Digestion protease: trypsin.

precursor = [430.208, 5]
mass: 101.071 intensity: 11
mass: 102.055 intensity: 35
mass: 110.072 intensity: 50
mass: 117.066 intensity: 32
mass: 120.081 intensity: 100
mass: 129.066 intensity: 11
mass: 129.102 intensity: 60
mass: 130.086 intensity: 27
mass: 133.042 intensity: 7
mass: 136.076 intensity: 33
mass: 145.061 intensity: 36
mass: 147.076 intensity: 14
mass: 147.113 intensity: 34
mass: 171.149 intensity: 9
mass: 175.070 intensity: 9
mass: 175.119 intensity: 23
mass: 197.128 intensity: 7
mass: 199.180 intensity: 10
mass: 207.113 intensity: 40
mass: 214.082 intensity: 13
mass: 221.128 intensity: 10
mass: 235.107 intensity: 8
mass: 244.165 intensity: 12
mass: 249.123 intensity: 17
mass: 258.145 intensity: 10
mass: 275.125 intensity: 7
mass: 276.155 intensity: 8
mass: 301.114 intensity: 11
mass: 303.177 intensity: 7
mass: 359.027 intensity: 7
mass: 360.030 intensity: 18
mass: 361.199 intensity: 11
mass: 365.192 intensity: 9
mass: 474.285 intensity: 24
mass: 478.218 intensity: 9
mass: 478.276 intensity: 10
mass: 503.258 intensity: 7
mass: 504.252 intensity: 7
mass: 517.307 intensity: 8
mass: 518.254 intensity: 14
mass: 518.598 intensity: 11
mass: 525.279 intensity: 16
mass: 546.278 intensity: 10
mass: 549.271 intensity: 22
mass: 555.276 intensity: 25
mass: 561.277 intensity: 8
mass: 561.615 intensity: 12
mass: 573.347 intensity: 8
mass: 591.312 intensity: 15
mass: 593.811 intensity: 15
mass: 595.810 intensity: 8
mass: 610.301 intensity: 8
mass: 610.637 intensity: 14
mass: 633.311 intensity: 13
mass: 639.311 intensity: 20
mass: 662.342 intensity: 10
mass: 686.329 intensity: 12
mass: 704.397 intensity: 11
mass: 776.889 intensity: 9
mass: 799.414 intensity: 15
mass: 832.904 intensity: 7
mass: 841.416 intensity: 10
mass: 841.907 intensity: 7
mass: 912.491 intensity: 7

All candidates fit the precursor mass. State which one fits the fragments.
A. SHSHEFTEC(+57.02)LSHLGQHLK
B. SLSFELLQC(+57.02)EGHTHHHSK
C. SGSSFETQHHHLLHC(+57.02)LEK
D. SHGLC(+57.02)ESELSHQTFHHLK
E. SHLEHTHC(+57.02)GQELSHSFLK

Choose C, SGSSFETQHHHLLHC(+57.02)LEK. A count of matched b and y ions gives 1 for A, 1 for B, 15 for C, 1 for D and 1 for E.

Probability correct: 99%
Fragment ions:
immonium F: 120.081
y1-H2O: 129.102
immonium H: 110.072
internal SF-CO: 207.113
b2: 145.061
immonium E: 102.055
y1: 147.113
a2: 117.066
y1-NH3: 130.086
y4: 549.271
y15^3+: 639.311
y8^2+: 525.279
y6: 799.414
y9^2+: 593.811
internal SS-CO: 147.076
y14^3+ iso1: 610.637
b3-H2O: 214.082
y13^3+ iso1: 561.615
y5: 686.329
b4-H2O: 301.114
immonium Q: 101.071
y2-H2O: 258.145
y13^2+: 841.416
y10^2+: 662.342
y12^2+: 776.889
internal SS: 175.070
y13^3+: 561.277
y2: 276.155
internal SF: 235.107
y14^3+: 610.301
y7: 912.491
internal HH: 275.125
immonium C(cam): 133.042
y13-NH3^2+: 832.904